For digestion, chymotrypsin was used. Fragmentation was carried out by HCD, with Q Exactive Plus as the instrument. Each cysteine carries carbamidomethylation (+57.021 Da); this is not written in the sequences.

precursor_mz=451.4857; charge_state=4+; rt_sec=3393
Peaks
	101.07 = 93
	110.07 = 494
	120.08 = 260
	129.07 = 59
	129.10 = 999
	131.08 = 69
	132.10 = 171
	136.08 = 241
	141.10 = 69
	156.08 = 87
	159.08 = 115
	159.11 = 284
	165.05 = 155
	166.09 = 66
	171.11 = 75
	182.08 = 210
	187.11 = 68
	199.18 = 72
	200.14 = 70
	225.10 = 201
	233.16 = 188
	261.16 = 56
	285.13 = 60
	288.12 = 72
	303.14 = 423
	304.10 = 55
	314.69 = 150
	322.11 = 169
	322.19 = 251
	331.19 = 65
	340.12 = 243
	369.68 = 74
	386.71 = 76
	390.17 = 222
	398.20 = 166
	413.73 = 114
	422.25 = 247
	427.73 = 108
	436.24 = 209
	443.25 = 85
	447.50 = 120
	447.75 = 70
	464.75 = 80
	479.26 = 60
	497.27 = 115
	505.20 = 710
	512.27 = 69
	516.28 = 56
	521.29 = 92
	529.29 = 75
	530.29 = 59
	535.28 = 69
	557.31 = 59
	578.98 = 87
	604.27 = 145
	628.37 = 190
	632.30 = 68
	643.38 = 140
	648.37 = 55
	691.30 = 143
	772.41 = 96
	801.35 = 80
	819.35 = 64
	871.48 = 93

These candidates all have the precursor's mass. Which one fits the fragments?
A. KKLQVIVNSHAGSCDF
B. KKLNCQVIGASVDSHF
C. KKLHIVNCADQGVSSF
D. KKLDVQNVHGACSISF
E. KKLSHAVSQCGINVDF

B, which is KKLNCQVIGASVDSHF. b and y ions matched in the spectrum: 2 for A, 13 for B, 2 for C, 2 for D and 2 for E.

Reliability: confident
Ion assignments: 101.07 -> immonium Q, 110.07 -> immonium H, 120.08 -> immonium F, 129.07 -> int(GA), 129.10 -> b2^2, 131.08 -> int(AS-CO), 159.08 -> int(AS), 159.11 -> int(SV-CO), 166.09 -> y1, 171.11 -> int(IG), 187.11 -> int(SV), 225.10 -> int(SH), 285.13 -> y2-H2O, 303.14 -> y2, 322.11 -> int(DSH-H2O), 340.12 -> int(DSH), 386.71 -> b6^2, 390.17 -> y3, 427.73 -> b7-NH3^2, 436.24 -> b7^2, 505.20 -> y4, 521.29 -> b9^2, 604.27 -> y5, 691.30 -> y6, 772.41 -> b6, 801.35 -> y8-H2O, 819.35 -> y8, 871.48 -> b7